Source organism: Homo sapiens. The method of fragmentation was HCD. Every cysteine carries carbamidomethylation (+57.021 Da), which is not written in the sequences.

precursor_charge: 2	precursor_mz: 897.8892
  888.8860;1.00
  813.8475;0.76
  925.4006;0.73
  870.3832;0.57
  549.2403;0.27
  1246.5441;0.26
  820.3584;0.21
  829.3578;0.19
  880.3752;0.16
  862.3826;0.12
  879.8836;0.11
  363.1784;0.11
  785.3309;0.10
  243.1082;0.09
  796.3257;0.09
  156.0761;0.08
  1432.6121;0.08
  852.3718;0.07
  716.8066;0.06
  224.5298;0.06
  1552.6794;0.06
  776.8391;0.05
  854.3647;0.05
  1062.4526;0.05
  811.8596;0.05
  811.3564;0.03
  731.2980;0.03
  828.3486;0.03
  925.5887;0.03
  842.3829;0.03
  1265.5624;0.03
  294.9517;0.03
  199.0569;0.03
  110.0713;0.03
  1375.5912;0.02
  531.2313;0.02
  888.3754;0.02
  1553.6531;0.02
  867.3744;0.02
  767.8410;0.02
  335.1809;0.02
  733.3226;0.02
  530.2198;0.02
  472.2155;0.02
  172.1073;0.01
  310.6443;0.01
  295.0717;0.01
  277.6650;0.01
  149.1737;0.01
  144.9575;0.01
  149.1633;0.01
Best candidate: APGHGEPSHPPGGSGTESH, 0.99
Chemical formula: C74H107N25O28
Calculated mass: 1793.7717 Da
Explained intensity: 84%
Cleavages seen: 13 of 18
Species: Homo sapiens
Measured neutral mass: 1793.764 Da
Residues whose order the peaks leave open: P7-S8, G12-S14, G15-E17
Fragment assignments: 156.08 [y1] | 243.11 [y2] | 530.22 [y5] | 731.30 [y8] | 828.35 [y9] | 925.40 [y10] | 1062.45 [y11] | 1246.54 [y13] | 1375.59 [y14] | 1432.61 [y15] | 716.81 [y15++] | 785.33 [y16++] | 813.85 [y17++] | 862.38 [y18++] | 363.18 [b4] | 549.24 [b6] | 733.32 [b8] | 870.38 [b9] | 1265.56 [b14] | 1552.68 [b17] | 776.84 [b17++] | 820.36 [b18++] | 531.23 [b6-H2O] | 852.37 [b9-H2O] | 767.84 [b17-H2O++] | 811.36 [b18-H2O++] | 335.18 [a4] | 888.89 [parent-H2O++] | 110.07 [immonium H] | 811.86 [b18-H2O++ iso1]